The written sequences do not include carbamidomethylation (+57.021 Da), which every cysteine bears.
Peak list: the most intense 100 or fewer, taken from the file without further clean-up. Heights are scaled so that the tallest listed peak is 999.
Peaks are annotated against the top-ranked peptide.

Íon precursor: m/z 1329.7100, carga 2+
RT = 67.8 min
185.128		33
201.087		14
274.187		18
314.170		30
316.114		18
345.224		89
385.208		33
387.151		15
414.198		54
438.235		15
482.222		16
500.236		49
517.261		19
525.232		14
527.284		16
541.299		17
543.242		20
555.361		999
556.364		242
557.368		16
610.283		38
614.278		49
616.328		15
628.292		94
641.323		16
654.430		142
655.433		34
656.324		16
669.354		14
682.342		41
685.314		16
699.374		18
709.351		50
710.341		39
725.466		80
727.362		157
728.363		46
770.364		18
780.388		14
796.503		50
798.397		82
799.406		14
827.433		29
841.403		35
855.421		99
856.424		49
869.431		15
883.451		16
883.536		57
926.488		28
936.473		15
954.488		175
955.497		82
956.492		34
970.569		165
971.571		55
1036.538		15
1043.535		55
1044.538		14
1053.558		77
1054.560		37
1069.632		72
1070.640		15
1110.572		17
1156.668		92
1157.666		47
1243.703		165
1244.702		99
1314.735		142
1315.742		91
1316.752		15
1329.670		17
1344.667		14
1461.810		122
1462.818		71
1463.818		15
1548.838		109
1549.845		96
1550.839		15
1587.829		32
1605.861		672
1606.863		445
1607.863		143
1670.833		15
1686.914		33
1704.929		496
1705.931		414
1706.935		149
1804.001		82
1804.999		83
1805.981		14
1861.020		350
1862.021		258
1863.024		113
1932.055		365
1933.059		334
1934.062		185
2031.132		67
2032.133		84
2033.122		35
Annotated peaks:
274.187: y(2) +VR
345.224: y(3) +A
555.361: y(5) +PI
654.430: y(6) +V
725.466: y(7) +A
796.503: y(8) +A
883.536: y(9) +S
970.569: y(10) +S
1069.632: y(11) +V
1156.668: y(12) +S
1243.703: y(13) +S
1314.735: y(14) +A
1461.810: y(15) +F
1548.838: y(16) +S
1605.861: y(17) +G
1704.929: y(18) +V
1804.001: y(19) +V
1861.020: y(20) +G
1932.055: y(21) +A
2031.132: y(22) +V
185.128: b(2) +LA
314.170: b(3) +E
385.208: b(4) +A
500.236: b(5) +D
628.292: b(6) +Q
727.362: b(7) +V
798.397: b(8) +A
855.421: b(9) +G
954.488: b(10) +V
1053.558: b(11) +V
1110.572: b(12) +G
1686.914: y(18)-H2O
482.222: b(5)-H2O
610.283: b(6)-H2O
709.351: b(7)-H2O
710.341: b(7)-NH3
780.388: b(8)-H2O
936.473: b(10)-H2O
1036.538: b(11)-NH3
1670.833: b(18)-H2O
926.488: a(10)
201.087: internal-AE
316.114: internal-EAD
387.151: internal-AEAD
414.198: internal-ADQV
556.364: y(5) isotope
557.368: y(5) 2nd isotope
655.433: y(6) isotope
728.363: b(7) isotope
799.406: b(8) isotope
856.424: b(9) isotope
955.497: b(10) isotope
956.492: b(10) 2nd isotope
971.571: y(10) isotope
1054.560: b(11) isotope
1070.640: y(11) isotope
1157.666: y(12) isotope
1244.702: y(13) isotope
1315.742: y(14) isotope
1316.752: y(14) 2nd isotope
1462.818: y(15) isotope
1463.818: y(15) 2nd isotope
1549.845: y(16) isotope
1550.839: y(16) 2nd isotope
1606.863: y(17) isotope
1607.863: y(17) 2nd isotope
1705.931: y(18) isotope
1706.935: y(18) 2nd isotope
1804.999: y(19) isotope
1862.021: y(20) isotope
1863.024: y(20) 2nd isotope
1933.059: y(21) isotope
1934.062: y(21) 2nd isotope
2032.133: y(22) isotope
2033.122: y(22) 2nd isotope
Match: LAEADQVAGVVGSFASSVSSAAVPIAVR [high]
Chemical formula: C116H192N32O39
Theoretical neutral mass: 2657.4024 Da
Share of listed intensity explained: 94%
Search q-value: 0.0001
Taxon: Synechocystis sp.
Stretches of unproven order: L1-A2, P24-I25, V27-R28

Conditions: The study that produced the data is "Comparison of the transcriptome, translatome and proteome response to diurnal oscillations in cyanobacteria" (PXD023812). Source organism: Synechocystis sp. PCC 6803 substr. GT-I. Recorded for this sample: strain: PCC 6803 substrain GT-I; material: cells; medium: BG-11; setting: turbidostat photobioreactor, artificial day-night light regime, 7% CO2. Digestion of the proteins employed trypsin. Instrument: Q Exactive HF, HCD.